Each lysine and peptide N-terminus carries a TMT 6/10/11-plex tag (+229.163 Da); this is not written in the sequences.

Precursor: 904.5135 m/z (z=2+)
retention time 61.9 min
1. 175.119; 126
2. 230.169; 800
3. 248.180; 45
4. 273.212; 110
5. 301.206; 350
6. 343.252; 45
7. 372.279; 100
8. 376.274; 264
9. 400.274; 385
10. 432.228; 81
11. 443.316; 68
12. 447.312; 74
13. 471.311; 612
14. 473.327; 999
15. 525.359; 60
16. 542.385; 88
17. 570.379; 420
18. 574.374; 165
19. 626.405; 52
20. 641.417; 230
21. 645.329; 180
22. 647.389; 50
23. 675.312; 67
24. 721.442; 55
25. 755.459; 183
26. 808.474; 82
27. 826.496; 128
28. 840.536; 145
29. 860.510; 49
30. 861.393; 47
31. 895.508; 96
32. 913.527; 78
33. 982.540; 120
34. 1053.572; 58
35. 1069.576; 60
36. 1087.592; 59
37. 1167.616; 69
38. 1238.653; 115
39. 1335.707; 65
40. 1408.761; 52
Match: AVAVANASSSFTPK [90%]
Modifications: only the fixed ones
Elemental formula: C75[13C]8H136N18[15N]2O24
Theoretical neutral mass: 1807.0245 Da
Precursor mass error: -6.7 ppm
Backbone bonds with an ion: 13 of 13
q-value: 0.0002
Annotated peaks: whole tag at 230.169, a1 at 273.212, b1 at 301.206, a2 at 372.279, y1 at 376.274, b2 at 400.274, a3 at 443.316, b3 at 471.311, y2 at 473.327, a4 at 542.385, b4 at 570.379, y3 at 574.374, b5 at 641.417, y4 at 721.442, b6 at 755.459, y5 at 808.474, b7 at 826.496, y6 at 895.508, b8 at 913.527, y7 at 982.540, y8 at 1053.572, b10-H2O at 1069.576, b10 at 1087.592, y9 at 1167.616, y10 at 1238.653, b12 at 1335.707, y12 at 1408.761

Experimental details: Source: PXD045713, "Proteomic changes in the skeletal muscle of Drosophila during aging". In terms of species, the sample is from Drosophila melanogaster. Conditions of this sample: run type: fraction series; strain: w1118; material: thorax (skeletal muscle), male; mixed conditions: age 1 week and 8 weeks; fraction: 2. The digestion used trypsin. For these measurements the instrument was Orbitrap Fusion and fragmentation was done by HCD.